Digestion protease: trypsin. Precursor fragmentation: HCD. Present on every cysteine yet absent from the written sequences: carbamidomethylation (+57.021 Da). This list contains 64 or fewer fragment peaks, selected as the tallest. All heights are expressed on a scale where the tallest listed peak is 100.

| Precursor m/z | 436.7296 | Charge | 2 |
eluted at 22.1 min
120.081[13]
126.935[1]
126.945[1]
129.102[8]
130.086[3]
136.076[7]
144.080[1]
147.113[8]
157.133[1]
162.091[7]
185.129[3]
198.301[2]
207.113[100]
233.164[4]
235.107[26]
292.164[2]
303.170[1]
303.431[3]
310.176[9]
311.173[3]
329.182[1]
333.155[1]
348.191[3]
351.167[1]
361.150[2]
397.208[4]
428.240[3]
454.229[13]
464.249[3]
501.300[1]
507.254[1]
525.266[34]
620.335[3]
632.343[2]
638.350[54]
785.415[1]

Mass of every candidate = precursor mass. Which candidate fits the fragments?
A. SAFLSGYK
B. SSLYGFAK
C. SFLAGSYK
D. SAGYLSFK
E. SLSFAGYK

C

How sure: 0.99
What each peak is:
y1: 147.11
y2: 310.18
y3: 397.21
y4: 454.23
y5: 525.27
y6: 638.35
y7: 785.42
b2: 235.11
b3: 348.19
y1-H2O: 129.10
y1-NH3: 130.09
y2-H2O: 292.16
y5-H2O: 507.25
y6-H2O: 620.34
a2: 207.11
int(LA-CO): 157.13
int(LA): 185.13
int(LAGS): 329.18
imm. F: 120.08
imm. Y: 136.08